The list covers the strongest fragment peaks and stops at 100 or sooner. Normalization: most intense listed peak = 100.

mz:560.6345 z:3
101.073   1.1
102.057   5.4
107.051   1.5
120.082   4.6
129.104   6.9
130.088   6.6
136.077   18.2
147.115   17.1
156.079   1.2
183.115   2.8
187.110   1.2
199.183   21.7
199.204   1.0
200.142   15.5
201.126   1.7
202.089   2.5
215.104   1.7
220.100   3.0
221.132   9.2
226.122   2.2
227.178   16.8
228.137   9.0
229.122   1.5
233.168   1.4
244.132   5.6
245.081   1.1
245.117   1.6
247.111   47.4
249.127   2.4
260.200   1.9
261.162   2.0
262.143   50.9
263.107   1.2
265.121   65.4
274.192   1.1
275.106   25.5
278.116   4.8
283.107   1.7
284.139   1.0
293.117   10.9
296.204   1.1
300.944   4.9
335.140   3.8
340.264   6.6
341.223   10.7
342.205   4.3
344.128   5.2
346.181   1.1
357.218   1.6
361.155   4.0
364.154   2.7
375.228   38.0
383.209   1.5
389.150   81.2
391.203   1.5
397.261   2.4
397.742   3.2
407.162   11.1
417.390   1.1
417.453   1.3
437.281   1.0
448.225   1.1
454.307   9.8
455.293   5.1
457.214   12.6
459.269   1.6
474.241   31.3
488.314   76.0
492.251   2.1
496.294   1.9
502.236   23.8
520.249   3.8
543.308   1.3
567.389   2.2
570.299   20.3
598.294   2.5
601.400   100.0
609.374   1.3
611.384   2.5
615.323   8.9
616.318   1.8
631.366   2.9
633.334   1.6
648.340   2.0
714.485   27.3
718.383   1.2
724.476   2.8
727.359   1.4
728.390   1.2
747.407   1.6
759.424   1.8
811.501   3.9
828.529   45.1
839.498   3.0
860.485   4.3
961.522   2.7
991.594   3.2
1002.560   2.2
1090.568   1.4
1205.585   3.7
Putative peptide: LITFDETTQSFHLK
ID confidence: 90%
PTMs: none
Matched intensity: 10%
Bonds covered: 9 of 13
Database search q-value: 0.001
Neutral mass: 1678.882 Da
Stretches of unproven order: T3-F4, S10-F11
Peaks accounted for: 147.115 = y1; 260.200 = y2; 397.261 = y3; 631.366 = y5; 759.424 = y6; 961.522 = y8; 1090.568 = y9; 1205.585 = y10; 727.359 = y12^2; 227.178 = b2; 129.104 = y1-H2O; 130.088 = y1-NH3; 199.183 = a2; 101.073 = imm. Q; 102.057 = imm. E; 120.082 = imm. F
Probably mixed in: EYNIILIDK (2+, m/z 560.82): 262.143 = y2; 293.117 = b2; 375.228 = y3; 407.162 = b3; 488.314 = y4; 520.249 = b4; 601.400 = y5; 633.334 = b5; 714.485 = y6; 828.529 = y7; 991.594 = y8

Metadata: Experimental condition: material: bacterial cells; medium: meat simulation medium; time: exponential growth phase. For digestion, trypsin was used. Instrument = Q Exactive HF-X; fragmentation = HCD.